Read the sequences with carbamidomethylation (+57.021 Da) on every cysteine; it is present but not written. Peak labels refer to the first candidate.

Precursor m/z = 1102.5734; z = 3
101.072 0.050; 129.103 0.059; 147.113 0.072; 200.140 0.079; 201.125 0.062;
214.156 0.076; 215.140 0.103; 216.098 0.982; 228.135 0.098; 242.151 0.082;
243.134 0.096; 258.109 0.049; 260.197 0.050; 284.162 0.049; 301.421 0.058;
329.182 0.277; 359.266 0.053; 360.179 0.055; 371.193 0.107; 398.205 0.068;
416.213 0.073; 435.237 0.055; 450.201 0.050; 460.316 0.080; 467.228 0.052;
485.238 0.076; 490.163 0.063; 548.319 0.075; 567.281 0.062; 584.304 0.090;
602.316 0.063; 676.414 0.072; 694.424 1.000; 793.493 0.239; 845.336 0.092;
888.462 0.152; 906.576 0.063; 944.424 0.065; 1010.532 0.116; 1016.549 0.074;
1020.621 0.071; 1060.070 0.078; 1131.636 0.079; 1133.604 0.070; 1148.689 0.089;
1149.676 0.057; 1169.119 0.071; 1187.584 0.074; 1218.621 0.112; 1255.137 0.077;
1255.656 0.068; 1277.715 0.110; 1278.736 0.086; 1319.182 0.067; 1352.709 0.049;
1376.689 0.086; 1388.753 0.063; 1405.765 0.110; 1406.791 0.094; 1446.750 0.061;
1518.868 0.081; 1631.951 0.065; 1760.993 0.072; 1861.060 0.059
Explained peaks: 101.072 -> imm(Q), 129.103 -> y1-H2O, 147.113 -> y1, 200.140 -> int. NL-CO, 201.125 -> int. LS, 214.156 -> int. LQ-CO, 215.140 -> int. EL-CO, 216.098 -> b2, 228.135 -> int. NL, 242.151 -> int. LQ, 243.134 -> int. EL, 258.109 -> int. QE, 260.197 -> y2, 329.182 -> b3, 359.266 -> y3, 371.193 -> int. LQE, 398.205 -> b4-H2O, 416.213 -> b4, 435.237 -> int. VPHT, 460.316 -> y4, 485.238 -> b5-H2O, 490.163 -> int. VDDC, 548.319 -> int. PHTVI, 584.304 -> b6-H2O, 602.316 -> b6, 676.414 -> y6-H2O, 694.424 -> y6, 793.493 -> y7, 906.576 -> y8, 1020.621 -> y9, 1148.689 -> y10, 1277.715 -> y11, 1352.709 -> y23++, 1388.753 -> y12-NH3, 1518.868 -> y13, 1631.951 -> y14, 1760.993 -> y15
Best candidate: TNLSSVDDCVQQVVELLQEQNIVPHTVIK [secure]
Modified residues: only the fixed ones
Molecular formula: C142H237N39O49S
Calculated monoisotopic mass: 3304.6973 Da
Bond coverage: 17 of 28
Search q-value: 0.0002
Order not fixed by the main ion series: T1-N2, S5-V6, D7-V14, L17-Q18, P24-H25

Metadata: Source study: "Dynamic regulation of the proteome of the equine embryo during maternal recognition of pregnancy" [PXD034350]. The biological source of the sample is Equus caballus. The study examines how the proteome and transcriptome of the equine embryo change during maternal recognition of pregnancy. Embryos were collected by uterine flushing from mares on days 10 to 13 after ovulation, and proteins were compared mainly between small (≤5 mm) and large (≥7 mm) embryos. Enzymatic digestion was performed using trypsin. Run on Q Exactive HF, fragmented with HCD.